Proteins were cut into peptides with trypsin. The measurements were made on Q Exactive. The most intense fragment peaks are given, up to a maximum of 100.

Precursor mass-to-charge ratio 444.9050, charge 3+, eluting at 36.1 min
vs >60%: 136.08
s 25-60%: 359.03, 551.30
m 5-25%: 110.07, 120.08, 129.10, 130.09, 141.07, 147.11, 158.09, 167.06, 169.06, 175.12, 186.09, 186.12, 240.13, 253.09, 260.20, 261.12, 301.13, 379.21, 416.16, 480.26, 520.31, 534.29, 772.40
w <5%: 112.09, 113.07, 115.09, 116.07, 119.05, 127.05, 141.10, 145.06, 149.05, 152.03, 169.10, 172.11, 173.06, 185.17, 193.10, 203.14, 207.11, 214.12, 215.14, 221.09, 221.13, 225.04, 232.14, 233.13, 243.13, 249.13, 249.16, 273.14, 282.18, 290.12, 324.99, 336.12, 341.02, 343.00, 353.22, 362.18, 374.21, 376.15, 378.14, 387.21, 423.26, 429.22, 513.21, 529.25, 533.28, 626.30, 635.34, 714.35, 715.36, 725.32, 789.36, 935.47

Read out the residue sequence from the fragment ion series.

The neutral mass calculated from the precursor m/z 444.9050 and charge 3+ is 1331.693 Da.

y series | from C-terminus | start H2O + H+ (19.018):
y1 147.11: +128.09 = K
y2 260.20: +113.09 = L/I
y3 423.26: +163.06 = Y
y4 520.31: +97.05 = P
y5 635.34: +115.03 = D
y6 772.40: +137.06 = H
y7 935.47: +163.07 = Y
From the last y ion to the intact peptide (MH+): 397.23 = a stretch of undetermined residues

What the steps support is [397.23]YHDPYLK; they leave the rest open. Read L as L or I.

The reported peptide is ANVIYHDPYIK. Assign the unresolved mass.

The gap of 397.23 is ANVI, calculated 397.233.
Total: 1331.687 Da calculated, 1331.693 Da from the precursor.

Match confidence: near certain, 99%
Labelled peaks:
110.07  immonium H
129.10  y1-H2O
130.09  y1-NH3
136.08  immonium Y
147.11  y1
158.09  a2
169.06  b2-NH3
186.09  b2
260.20  y2
374.21  int. PYI
376.15  int. DPY
416.16  int. YHD
423.26  y3
513.21  int. YHDP
520.31  y4
635.34  y5
772.40  y6
935.47  y7
Looks chimeric with: DGYATFGR (2+, m/z 443.71): b2 173.06, y1 175.12, y2 232.14, b3 336.12, y3 379.21, y4 480.26, y5 551.30, y6 714.35